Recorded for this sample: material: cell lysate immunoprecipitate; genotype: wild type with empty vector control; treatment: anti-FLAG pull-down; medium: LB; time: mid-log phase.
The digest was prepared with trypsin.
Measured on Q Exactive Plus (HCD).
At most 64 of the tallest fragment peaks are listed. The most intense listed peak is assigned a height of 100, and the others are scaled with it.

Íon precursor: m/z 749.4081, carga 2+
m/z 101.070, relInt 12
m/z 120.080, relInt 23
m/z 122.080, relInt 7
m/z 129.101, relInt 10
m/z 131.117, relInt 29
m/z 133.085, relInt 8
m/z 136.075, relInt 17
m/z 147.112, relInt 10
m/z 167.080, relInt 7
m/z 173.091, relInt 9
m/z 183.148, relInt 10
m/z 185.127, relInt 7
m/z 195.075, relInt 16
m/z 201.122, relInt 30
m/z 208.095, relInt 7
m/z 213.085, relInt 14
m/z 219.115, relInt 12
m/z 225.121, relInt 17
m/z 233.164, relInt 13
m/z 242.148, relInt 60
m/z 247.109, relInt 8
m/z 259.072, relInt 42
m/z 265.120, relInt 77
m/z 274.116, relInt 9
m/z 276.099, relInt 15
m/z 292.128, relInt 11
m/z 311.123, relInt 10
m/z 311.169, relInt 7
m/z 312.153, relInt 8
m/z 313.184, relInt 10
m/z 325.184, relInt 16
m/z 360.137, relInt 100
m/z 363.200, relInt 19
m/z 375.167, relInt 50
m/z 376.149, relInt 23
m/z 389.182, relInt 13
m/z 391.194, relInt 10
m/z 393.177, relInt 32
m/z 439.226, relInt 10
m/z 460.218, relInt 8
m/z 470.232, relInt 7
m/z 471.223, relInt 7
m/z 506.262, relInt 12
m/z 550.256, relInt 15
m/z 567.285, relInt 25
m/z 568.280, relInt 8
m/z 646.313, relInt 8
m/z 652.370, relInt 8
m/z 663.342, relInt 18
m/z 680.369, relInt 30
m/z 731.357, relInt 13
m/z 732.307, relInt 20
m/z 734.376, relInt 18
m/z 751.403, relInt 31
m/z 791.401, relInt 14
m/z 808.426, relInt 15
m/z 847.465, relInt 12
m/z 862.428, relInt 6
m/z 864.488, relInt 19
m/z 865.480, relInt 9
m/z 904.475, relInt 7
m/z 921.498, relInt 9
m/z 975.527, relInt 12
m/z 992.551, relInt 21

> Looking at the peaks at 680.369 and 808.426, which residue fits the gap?
With a residue mass of 128.059, glutamine (Q) matches the gap of 128.057.

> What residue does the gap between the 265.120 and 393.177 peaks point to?
Between the peaks lies a gap of 128.057, matching glutamine (Q), for which the residue mass is 128.059.

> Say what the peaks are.
265.120 y2+ +M[Oxidation]V
393.177 y3+ +Q
506.262 y4+ +I
242.148 b2+ +IQ
680.369 b6+
808.426 b7+ +Q
992.551 b9+ +IA
201.122 y2-CH4SO+
247.109 y2-H2O+
375.167 y3-H2O+
376.149 y3-NH3+
225.121 b2-NH3+
663.342 b6-NH3+
791.401 b7-NH3+
904.475 b8-NH3+
975.527 b9-NH3+
652.370 a6+
313.184 internal QIA
325.184 internal PLN
389.182 internal IQM[Oxidation]
439.226 internal PLNN
460.218 internal AIQM[Oxidation]
470.232 internal LNNQ
567.285 internal PLNNQ
101.070 Imm-Q

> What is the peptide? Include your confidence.
IQPLNNQIAIQM[Oxidation]V - secure

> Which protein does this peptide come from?
DUF2489 domain-containing protein (VC_0115, Q9KVM6), residues 151 to 163.

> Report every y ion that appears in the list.
y2, y3 and y4.